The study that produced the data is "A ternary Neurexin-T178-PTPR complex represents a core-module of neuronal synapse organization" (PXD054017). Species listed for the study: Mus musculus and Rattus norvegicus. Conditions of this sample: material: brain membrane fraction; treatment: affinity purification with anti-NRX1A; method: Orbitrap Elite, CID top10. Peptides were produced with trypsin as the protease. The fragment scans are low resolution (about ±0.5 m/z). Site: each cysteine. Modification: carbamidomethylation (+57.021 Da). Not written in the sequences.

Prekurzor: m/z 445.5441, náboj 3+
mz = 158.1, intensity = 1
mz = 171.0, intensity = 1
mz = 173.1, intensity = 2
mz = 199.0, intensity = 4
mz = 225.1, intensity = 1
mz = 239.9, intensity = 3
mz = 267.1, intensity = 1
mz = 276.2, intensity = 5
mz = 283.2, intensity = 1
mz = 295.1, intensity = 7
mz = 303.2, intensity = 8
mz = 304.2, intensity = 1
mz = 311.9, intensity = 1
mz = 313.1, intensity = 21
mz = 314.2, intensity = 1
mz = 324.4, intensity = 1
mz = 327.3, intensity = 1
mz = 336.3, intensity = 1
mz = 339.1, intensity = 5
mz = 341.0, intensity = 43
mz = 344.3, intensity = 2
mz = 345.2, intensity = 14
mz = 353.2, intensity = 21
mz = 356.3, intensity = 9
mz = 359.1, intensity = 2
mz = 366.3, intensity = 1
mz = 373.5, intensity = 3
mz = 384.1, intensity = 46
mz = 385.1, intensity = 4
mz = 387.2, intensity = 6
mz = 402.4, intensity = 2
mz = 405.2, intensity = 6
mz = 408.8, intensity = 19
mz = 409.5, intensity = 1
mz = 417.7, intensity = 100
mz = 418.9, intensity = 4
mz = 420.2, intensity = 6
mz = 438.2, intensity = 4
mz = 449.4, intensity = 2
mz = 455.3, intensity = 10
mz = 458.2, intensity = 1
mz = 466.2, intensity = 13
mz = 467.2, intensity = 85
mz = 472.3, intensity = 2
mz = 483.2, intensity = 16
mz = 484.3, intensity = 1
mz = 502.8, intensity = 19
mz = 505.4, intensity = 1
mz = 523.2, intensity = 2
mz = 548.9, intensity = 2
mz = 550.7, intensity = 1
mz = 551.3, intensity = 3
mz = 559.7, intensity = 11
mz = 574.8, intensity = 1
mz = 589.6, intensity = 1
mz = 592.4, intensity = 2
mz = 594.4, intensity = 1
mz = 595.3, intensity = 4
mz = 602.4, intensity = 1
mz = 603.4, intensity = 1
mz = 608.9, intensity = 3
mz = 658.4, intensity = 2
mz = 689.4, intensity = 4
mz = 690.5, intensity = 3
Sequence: ESNAVEGDKETR
Reliability: 99%
PTMs: none
Formula: C52H87N17O24
Cleavages seen: 7 of 11
Protein's organism: Mus musculus
Observed mass: 1333.610 Da
Fragment annotation:
mz = 158.1, intensity = 1, ann = ?
mz = 171.0, intensity = 1, ann = ?
mz = 173.1, intensity = 2, ann = ?
mz = 199.0, intensity = 4, ann = b2-H2O
mz = 225.1, intensity = 1, ann = ?
mz = 239.9, intensity = 3, ann = ?
mz = 267.1, intensity = 1, ann = ?
mz = 276.2, intensity = 5, ann = y2
mz = 283.2, intensity = 1, ann = ?
mz = 295.1, intensity = 7, ann = ?
mz = 303.2, intensity = 8, ann = a3
mz = 304.2, intensity = 1, ann = ?
mz = 311.9, intensity = 1, ann = ?
mz = 313.1, intensity = 21, ann = b3-H2O
mz = 314.2, intensity = 1, ann = ?
mz = 324.4, intensity = 1, ann = ?
mz = 327.3, intensity = 1, ann = ?
mz = 336.3, intensity = 1, ann = ?
mz = 339.1, intensity = 5, ann = ?
mz = 341.0, intensity = 43, ann = ?
mz = 344.3, intensity = 2, ann = ?
mz = 345.2, intensity = 14, ann = ?
mz = 353.2, intensity = 21, ann = y6 2+
mz = 356.3, intensity = 9, ann = ?
mz = 359.1, intensity = 2, ann = ?
mz = 366.3, intensity = 1, ann = ?
mz = 373.5, intensity = 3, ann = ?
mz = 384.1, intensity = 46, ann = b4-H2O
mz = 385.1, intensity = 4, ann = ?
mz = 387.2, intensity = 6, ann = y3-H2O
mz = 402.4, intensity = 2, ann = ?
mz = 405.2, intensity = 6, ann = y3
mz = 408.8, intensity = 19, ann = y7-H2O 2+
mz = 409.5, intensity = 1, ann = ?
mz = 417.7, intensity = 100, ann = y7 2+
mz = 418.9, intensity = 4, ann = ?
mz = 420.2, intensity = 6, ann = ?
mz = 438.2, intensity = 4, ann = ?
mz = 449.4, intensity = 2, ann = ?
mz = 455.3, intensity = 10, ann = ?
mz = 458.2, intensity = 1, ann = ?
mz = 466.2, intensity = 13, ann = b9 2+
mz = 467.2, intensity = 85, ann = y8 2+
mz = 472.3, intensity = 2, ann = ?
mz = 483.2, intensity = 16, ann = b5-H2O
mz = 484.3, intensity = 1, ann = b5-H2O isotope
mz = 502.8, intensity = 19, ann = y9 2+
mz = 505.4, intensity = 1, ann = ?
mz = 523.2, intensity = 2, ann = ?
mz = 548.9, intensity = 2, ann = ?
mz = 550.7, intensity = 1, ann = ?
mz = 551.3, intensity = 3, ann = ?
mz = 559.7, intensity = 11, ann = y10 2+
mz = 574.8, intensity = 1, ann = ?
mz = 589.6, intensity = 1, ann = ?
mz = 592.4, intensity = 2, ann = ?
mz = 594.4, intensity = 1, ann = ?
mz = 595.3, intensity = 4, ann = ?
mz = 602.4, intensity = 1, ann = ?
mz = 603.4, intensity = 1, ann = ?
mz = 608.9, intensity = 3, ann = ?
mz = 658.4, intensity = 2, ann = ?
mz = 689.4, intensity = 4, ann = ?
mz = 690.5, intensity = 3, ann = ?